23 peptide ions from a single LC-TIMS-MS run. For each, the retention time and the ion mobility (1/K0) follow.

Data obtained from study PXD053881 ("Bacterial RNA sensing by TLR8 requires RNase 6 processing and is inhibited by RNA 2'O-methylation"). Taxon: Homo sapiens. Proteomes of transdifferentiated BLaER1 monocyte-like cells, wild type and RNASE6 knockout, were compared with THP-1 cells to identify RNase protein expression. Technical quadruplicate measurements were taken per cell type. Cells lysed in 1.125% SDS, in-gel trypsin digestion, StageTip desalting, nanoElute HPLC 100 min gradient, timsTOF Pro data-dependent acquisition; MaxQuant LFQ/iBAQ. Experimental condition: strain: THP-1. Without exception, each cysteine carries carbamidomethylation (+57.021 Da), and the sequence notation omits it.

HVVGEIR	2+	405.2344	7.0	0.763
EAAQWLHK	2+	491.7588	14.3	0.820
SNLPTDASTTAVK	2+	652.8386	21.5	0.949
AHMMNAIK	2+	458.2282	8.0	0.800
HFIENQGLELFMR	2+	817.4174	70.8	1.050
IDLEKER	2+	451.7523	9.4	0.799
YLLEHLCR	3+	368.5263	34.1	0.728
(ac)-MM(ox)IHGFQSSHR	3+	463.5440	28.5	0.736
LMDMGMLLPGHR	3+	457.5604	68.6	0.778
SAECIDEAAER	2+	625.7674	13.6	0.892
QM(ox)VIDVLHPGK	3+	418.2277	36.6	0.729
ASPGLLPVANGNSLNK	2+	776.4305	49.5	1.025
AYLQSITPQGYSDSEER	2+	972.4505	50.0	1.094
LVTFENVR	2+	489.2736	36.6	0.826
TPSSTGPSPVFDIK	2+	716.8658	49.7	0.991
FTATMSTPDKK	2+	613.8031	12.7	0.923
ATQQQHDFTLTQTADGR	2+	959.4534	23.8	1.116
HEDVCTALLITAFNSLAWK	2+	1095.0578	92.3	1.220
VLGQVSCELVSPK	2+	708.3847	47.5	1.024
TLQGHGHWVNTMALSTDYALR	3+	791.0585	58.8	0.990
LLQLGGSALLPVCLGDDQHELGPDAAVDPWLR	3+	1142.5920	89.7	1.099
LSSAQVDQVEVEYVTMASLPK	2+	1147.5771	83.4	1.275
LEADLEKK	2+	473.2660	8.4	0.816